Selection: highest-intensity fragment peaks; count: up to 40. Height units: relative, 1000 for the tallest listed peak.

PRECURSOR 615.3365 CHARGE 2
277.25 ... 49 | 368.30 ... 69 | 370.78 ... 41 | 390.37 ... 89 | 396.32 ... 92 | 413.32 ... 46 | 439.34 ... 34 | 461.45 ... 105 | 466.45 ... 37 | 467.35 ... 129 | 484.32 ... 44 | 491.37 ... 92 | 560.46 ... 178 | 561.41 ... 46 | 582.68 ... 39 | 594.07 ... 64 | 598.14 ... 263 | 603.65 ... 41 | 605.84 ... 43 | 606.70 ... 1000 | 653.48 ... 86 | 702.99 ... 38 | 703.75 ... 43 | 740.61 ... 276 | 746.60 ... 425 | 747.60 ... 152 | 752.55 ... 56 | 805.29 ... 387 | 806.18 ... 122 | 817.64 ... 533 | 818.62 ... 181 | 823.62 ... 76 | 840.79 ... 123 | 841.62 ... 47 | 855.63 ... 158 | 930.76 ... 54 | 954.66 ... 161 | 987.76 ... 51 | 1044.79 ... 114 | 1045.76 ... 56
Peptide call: ANGGLAWVATAAK, probability 0.99
Modified residues: none | Monoisotopic mass: 1228.6564 Da | Error: +1.6 ppm | Precursor neutral mass: 1228.658 Da | Residues the ladder does not order: A1-N2, T10-K13
Ions assigned:
- 390.37: y(4)
- 461.45: y(5)
- 560.46: y(6)
- 746.60: y(7)
- 817.64: y(8)
- 930.76: y(9)
- 987.76: y(10)
- 1044.79: y(11)
- 413.32: b(5)
- 484.32: b(6)
- 396.32: b(5)-NH3
- 467.35: b(6)-NH3
- 653.48: b(7)-NH3
- 752.55: b(8)-NH3
- 823.62: b(9)-NH3
- 606.70: parent-H2O 2+
- 561.41: y(6) iso1
- 747.60: y(7) iso1
- 818.62: y(8) iso1
- 1045.76: y(11) iso1

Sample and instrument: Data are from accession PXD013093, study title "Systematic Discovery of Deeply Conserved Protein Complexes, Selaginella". Derived from Selaginella moellendorffii. Proteins were cut into peptides with trypsin. Instrument for these spectra: Orbitrap Fusion Lumos. Fragment tolerance: 0.5 m/z.